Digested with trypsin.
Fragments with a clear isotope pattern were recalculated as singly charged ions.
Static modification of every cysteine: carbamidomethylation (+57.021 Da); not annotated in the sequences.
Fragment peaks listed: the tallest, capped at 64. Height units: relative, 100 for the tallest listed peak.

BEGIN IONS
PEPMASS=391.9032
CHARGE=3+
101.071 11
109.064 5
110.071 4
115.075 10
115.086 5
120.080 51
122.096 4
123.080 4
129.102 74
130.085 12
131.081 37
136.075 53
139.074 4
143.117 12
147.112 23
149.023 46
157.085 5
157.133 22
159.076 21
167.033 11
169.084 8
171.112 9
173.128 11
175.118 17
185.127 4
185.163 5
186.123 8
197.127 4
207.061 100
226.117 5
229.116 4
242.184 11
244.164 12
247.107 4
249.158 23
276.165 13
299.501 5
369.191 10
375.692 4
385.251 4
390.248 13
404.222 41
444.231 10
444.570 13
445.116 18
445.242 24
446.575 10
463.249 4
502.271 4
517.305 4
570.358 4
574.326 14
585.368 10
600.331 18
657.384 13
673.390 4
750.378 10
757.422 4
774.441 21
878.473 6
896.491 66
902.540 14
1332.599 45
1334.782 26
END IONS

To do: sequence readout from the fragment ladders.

Precursor: m/z 391.9032; charge: 3+; neutral mass: 1172.688 Da.

Series: y; read from: C-terminus; start: water plus a proton (19.018):
y1 175.118: +156.100 = R
y2 276.165: +101.047 = T
y3 404.222: +128.057 = Q
y4 517.305: +113.083 = L/I
y5 574.326: +57.021 = G
y6 673.390: +99.064 = V
y7 774.441: +101.051 = T
y8 902.540: +128.099 = K
MH+ - last y ion: 271.16 = an open gap

b ions in order from the N-terminus, measured from a proton (1.007):
b2 159.076: +158.069 = a gap that fits A + S, or G + T (order open)
b 657.384: +498.308 = an open gap

Across the two ladders, b 159.076 to the complement of y 902.540: 113.09 = L/I

Partial sequence: <158.069>LKTVGLQTR. Mass does not tell L from I, so L stands for either.

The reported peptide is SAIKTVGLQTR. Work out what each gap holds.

- SA: calculated 158.069, observed 158.069
The peptide's calculated mass is 1172.688 Da.

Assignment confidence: 0.99
Fragment matches:
mz,ion
101.07,Q immonium
131.08,a2
159.08,b2
175.12,y1
244.16,a3
276.17,y2
404.22,y3
517.31,y4
574.33,y5
657.38,b7
673.39,y6
757.42,y7-17
774.44,y7
902.54,y8